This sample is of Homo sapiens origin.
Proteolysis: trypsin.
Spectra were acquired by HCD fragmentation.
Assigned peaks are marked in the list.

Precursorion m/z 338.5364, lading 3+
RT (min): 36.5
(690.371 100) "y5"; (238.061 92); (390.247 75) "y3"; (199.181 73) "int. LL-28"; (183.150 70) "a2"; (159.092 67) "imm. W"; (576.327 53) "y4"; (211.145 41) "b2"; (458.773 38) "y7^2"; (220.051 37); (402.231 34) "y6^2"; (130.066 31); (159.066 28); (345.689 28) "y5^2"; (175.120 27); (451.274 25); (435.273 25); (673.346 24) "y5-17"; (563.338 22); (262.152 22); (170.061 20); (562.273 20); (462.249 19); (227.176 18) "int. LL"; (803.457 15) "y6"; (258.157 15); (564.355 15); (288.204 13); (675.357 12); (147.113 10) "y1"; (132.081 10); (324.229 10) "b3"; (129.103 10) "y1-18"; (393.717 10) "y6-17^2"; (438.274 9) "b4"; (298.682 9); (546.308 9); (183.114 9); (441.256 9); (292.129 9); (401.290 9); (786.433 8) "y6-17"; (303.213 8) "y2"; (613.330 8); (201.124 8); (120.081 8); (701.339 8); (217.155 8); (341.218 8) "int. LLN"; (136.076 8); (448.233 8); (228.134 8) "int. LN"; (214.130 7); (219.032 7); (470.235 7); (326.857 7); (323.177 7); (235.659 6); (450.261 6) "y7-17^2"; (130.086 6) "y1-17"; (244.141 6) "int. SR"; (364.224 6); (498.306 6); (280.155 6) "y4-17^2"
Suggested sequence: PLLNWSRK (prob. 0.99)
Theoretical neutral mass: 1012.5818 Da
Precursor mass error: +5.5 ppm
Bond coverage: 7 of 7
Protein match: Rhophilin-1 (RHPN1, Q8TCX5)
Residues: 633-640
Organism: Homo sapiens
Precursor neutral mass: 1012.587 Da